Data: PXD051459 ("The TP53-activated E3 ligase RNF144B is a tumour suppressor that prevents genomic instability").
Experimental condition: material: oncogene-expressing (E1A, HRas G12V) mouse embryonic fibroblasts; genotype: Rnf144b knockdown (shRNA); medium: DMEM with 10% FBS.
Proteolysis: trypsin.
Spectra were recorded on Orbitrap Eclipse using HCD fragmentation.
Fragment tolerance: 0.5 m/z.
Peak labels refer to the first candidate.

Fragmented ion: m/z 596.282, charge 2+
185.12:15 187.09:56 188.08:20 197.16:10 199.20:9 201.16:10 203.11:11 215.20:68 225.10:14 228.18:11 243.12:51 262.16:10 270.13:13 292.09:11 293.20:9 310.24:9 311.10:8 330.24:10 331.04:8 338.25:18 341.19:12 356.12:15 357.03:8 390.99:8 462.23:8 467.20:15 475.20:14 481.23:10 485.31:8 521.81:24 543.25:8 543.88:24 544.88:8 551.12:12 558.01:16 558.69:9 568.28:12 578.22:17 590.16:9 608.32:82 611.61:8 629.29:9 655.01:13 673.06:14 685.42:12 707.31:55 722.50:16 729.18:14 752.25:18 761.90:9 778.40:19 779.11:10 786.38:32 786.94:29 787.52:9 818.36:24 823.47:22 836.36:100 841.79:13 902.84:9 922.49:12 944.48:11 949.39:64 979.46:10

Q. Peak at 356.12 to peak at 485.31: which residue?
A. A difference of 129.19 is observed; it matches glutamate (E), residue mass 129.04.

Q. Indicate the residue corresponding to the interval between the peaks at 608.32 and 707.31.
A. The match is valine (V): gap 98.99, residue mass 99.07.

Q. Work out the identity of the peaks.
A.
* 262.16 = y2
* 551.12 = y4
* 608.32 = y5
* 707.31 = y6
* 836.36 = y7
* 949.39 = y8
* 475.20 = y8^2
* 243.12 = b2
* 356.12 = b3
* 485.31 = b4
* 818.36 = y7-18
* 225.10 = b2-18
* 338.25 = b3-18
* 467.20 = b4-18
* 215.20 = a2

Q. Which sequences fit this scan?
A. ELIEVGC(+57.02)EDK
Reliability: secure, 99%

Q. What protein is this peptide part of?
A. DNA mismatch repair protein Mlh1 (Mlh1, Q9JK91), residues 227 to 236.